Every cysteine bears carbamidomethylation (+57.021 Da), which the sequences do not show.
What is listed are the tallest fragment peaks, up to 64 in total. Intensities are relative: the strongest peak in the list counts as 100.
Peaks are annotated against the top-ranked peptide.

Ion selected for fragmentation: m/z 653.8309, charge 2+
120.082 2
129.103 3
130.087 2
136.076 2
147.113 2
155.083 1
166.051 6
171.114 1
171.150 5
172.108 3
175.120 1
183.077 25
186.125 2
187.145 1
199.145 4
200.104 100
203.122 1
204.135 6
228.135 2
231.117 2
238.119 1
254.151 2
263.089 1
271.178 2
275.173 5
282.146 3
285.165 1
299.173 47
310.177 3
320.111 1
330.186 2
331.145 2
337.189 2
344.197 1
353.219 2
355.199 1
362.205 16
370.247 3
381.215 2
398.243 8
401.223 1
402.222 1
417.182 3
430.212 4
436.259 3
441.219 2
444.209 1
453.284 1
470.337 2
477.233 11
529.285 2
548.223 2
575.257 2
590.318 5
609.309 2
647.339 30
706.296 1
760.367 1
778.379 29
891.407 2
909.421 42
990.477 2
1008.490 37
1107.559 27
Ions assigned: 147.113 y1, 204.135 y2, 275.173 y3, 362.205 y4, 477.233 y5, 590.318 y6, 647.339 y7, 778.379 y8, 909.421 y9, 1008.490 y10, 1107.559 y11, 200.104 b2, 299.173 b3, 398.243 b4, 529.285 b5, 129.103 y1-H2O, 130.087 y1-NH3, 186.125 y2-H2O, 344.197 y4-H2O, 760.367 y8-H2O, 891.407 y9-H2O, 990.477 y10-H2O, 609.309 y12-H2O++, 183.077 b2-NH3, 282.146 b3-NH3, 381.215 b4-NH3, 172.108 a2, 271.178 a3, 370.247 a4, 171.114 int GL, 171.150 int VV-CO, 199.145 int VV, 203.122 int VM-CO, 228.135 int QV, 231.117 int VM, 263.089 int MM, 320.111 int MMG, 330.186 int VVM, 417.182 int MGLD
Top candidate: AQVVMMGLDSAGK
Match probability: 99%
Other candidates: none in contention
Formula: C54H95N15O18S2; Precursor error: +3.9 ppm; Cleavages seen: 11 of 12; From protein: ADP-ribosylation factor-like protein 11 (ARL11, Q969Q4); Species: Homo sapiens; Order not shown by the fragments: A1-Q2

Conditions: Sample from Homo sapiens. The technique used to fragment the peptides was HCD.